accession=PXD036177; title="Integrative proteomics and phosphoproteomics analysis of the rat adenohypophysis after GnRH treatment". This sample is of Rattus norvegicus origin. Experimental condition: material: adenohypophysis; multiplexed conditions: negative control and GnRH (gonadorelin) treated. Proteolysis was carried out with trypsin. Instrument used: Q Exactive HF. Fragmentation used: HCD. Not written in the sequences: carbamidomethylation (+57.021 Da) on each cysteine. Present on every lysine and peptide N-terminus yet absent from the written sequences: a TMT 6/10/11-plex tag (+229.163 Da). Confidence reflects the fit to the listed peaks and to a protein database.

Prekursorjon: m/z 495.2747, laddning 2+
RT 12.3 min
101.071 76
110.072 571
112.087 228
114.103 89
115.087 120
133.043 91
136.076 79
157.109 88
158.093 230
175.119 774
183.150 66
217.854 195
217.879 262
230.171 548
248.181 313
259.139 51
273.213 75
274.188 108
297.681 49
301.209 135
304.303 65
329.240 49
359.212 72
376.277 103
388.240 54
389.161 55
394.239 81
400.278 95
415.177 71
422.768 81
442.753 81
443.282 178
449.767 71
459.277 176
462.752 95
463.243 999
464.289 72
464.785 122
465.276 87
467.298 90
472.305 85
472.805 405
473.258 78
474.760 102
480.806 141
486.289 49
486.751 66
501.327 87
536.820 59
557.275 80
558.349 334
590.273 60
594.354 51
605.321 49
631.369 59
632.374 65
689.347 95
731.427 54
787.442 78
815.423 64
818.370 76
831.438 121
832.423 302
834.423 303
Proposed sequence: AVTGPCR (prob. 0.95)
Modifications: only the fixed ones; Elemental formula: C38[13C]4H73N12[15N]O12S; Monoisotopic mass: 988.5327 Da; Error: +2.2 ppm; Share of listed intensity explained: 31%; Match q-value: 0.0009; Protein match: Kunitz-type protease inhibitor 2 (Spint2, G3V8S0); Residues: 143-149; Organism: Rattus norvegicus; Measured neutral mass: 988.535 Da; Order taken from the database: P5-C6
What each peak is: 175.12 is y1 | 590.27 is y5 | 689.35 is y6 | 301.21 is b1 | 400.28 is b2 | 501.33 is b3 | 558.35 is b4 | 815.42 is b6 | 157.11 is y1-H2O | 158.09 is y1-NH3 | 415.18 is y3-NH3 | 273.21 is a1 | 787.44 is a6 | 112.09 is Imm-R-NH3 | 133.04 is Imm-C(cam) | 230.17 is tag ion